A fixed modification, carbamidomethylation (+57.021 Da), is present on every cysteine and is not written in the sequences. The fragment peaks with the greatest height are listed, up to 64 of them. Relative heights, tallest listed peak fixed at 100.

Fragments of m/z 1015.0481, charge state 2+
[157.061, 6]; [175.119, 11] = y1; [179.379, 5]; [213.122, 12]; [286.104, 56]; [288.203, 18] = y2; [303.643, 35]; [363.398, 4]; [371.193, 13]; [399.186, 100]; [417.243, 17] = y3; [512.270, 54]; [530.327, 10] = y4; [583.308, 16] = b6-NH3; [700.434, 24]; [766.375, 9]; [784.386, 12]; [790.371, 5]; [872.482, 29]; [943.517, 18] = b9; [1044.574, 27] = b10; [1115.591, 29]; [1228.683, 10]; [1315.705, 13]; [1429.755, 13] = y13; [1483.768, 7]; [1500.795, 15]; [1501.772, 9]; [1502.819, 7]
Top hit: ALKEASMVITESPAALQ[+0.9840]LR
Match confidence: fairly high
PTMs: deamidation on Q17; Theoretical neutral mass: 2028.0925 Da; Error: -5.4 ppm; Bonds covered: 7 of 18; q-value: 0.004; Observed mass: 2028.082 Da; Order not shown by the fragments: A1-S6, M7-I9, E11-A15

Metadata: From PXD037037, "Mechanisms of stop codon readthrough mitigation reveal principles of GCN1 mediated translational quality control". Species listed for the study: Caenorhabditis elegans and Homo sapiens. Digestion was done with trypsin. Note that the data were acquired on Q Exactive HF with HCD fragmentation.